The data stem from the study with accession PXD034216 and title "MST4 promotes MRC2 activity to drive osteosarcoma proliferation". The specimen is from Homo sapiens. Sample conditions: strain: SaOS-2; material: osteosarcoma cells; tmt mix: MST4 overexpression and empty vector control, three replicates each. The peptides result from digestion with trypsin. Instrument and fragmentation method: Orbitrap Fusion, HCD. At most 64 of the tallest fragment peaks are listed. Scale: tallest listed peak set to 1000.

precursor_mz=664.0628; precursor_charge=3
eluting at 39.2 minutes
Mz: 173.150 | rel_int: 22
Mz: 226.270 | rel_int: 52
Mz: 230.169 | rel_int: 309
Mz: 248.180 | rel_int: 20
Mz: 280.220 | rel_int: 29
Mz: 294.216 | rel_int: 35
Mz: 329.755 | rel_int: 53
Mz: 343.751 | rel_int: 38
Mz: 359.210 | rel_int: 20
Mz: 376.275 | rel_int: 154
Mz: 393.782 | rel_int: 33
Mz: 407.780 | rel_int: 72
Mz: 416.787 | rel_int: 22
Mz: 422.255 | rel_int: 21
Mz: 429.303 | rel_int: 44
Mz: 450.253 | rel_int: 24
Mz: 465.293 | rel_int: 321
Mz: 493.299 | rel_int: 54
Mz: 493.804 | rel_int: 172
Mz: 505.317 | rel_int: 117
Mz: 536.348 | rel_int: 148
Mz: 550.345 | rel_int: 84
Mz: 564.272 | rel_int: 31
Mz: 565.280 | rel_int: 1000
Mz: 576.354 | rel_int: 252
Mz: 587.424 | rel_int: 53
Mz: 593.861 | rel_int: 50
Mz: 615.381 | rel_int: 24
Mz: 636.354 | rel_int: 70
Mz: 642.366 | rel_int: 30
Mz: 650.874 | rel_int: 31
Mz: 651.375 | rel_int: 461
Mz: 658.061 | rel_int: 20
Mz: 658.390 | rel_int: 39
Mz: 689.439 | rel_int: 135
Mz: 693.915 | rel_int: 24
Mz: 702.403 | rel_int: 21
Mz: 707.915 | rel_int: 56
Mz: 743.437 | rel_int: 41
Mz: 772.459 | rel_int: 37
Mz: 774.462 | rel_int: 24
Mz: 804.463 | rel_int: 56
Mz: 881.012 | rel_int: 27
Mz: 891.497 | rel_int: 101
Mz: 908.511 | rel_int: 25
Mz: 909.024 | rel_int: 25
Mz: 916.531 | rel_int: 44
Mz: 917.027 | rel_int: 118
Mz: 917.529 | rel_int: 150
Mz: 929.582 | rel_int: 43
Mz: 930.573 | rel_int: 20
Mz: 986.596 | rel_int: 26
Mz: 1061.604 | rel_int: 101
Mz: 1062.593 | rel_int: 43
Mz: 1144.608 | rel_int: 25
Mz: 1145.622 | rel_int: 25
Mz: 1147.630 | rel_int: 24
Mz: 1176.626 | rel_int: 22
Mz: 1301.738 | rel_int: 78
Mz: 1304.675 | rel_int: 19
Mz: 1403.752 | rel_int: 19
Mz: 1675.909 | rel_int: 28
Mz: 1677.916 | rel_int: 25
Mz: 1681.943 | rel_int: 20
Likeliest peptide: [+229.1629]-K[+229.1629]VQDGLSDIAEK[+229.1629] 99%
Modified residues: a TMT 6/10/11-plex tag on the N-terminus, a TMT 6/10/11-plex tag on K1 and a TMT 6/10/11-plex tag on K12
Elemental formula: C79[13C]12H155N18[15N]3O27
Calculated mass: 1989.1715 Da
Precursor error: -2.5 ppm
Matched intensity: 55%
Backbone bonds with an ion: 11 of 11
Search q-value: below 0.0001
Taxon: Homo sapiens
Precursor neutral mass: 1989.167 Da
Order not fixed by the main ion series: none
Labelled peaks: 230.169 is whole tag, 294.216 is b1++, 343.751 is b2++, 376.275 is y1, 407.780 is b3++, 465.293 is b4++, 493.804 is b5++, 505.317 is y2, 550.345 is b6++, 576.354 is y3, 587.424 is b1, 593.861 is b7++, 642.366 is b8-H2O++, 651.375 is b8++, 658.061 is prec-H2O+++, 658.390 is prec-NH3+++, 689.439 is y4, 707.915 is b9++, 743.437 is b10++, 804.463 is y5, 891.497 is y6, 929.582 is b4, 986.596 is b5, 1061.604 is y8, 1176.626 is y9, 1301.738 is b8, 1304.675 is y10, 1403.752 is y11